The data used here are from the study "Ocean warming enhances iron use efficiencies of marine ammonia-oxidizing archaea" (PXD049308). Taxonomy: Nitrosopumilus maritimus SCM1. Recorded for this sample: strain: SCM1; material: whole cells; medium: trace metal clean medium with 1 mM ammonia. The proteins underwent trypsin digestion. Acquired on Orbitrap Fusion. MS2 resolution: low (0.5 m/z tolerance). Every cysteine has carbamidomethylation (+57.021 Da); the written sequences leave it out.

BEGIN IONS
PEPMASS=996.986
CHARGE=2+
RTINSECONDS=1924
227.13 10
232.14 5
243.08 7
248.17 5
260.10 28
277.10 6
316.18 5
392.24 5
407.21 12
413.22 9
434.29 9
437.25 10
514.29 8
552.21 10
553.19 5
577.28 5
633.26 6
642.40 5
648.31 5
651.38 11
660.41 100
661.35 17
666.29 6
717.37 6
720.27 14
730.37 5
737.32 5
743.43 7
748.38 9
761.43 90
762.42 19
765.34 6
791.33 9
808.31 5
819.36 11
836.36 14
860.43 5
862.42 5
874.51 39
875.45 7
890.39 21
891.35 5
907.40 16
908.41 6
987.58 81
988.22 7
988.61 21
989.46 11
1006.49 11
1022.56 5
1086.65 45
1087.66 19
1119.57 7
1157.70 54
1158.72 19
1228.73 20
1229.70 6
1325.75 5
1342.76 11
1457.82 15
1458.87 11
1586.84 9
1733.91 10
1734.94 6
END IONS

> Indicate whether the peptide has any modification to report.
No, none.

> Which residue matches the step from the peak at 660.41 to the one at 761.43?
A difference of 101.02 is observed; it matches threonine (T), residue mass 101.05.

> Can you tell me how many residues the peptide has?
Number of residues: 18.

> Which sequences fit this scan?
VCFEDNAAVLITPEGETK
How sure: 99%

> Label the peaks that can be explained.
232.14	a2+
243.08	b2-NH3+
248.17	y2+
260.10	b2+
407.21	b3+
434.29	y4+
633.26	b5-H2O+
642.40	y6-H2O+
651.38	b5+
660.41	y6+
661.35	y6+ isotope
737.32	a6+
743.43	y7-H2O+
748.38	b6-NH3+
761.43	y7+
762.42	y7+ isotope
765.34	b6+
808.31	a7+
819.36	b7-NH3+
836.36	b7+
874.51	y8+
875.45	y8+ isotope
890.39	b8-NH3+
891.35	b8-NH3+ isotope
907.40	b8+
908.41	b8+ isotope
987.58	y9+
988.22	prec-H2O++
1006.49	b9+
1086.65	y10+
1087.66	y10+ isotope
1119.57	b10+
1157.70	y11+
1158.72	y11+ isotope
1228.73	y12+
1229.70	y12+ isotope
1325.75	y13-NH3+
1342.76	y13+
1457.82	y14+
1458.87	y14+ isotope
1586.84	y15+
1733.91	y16+
1734.94	y16+ isotope

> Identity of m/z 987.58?
m/z 987.58 represents y9+, namely the last 9 residues (LITPEGETK), charge 1+.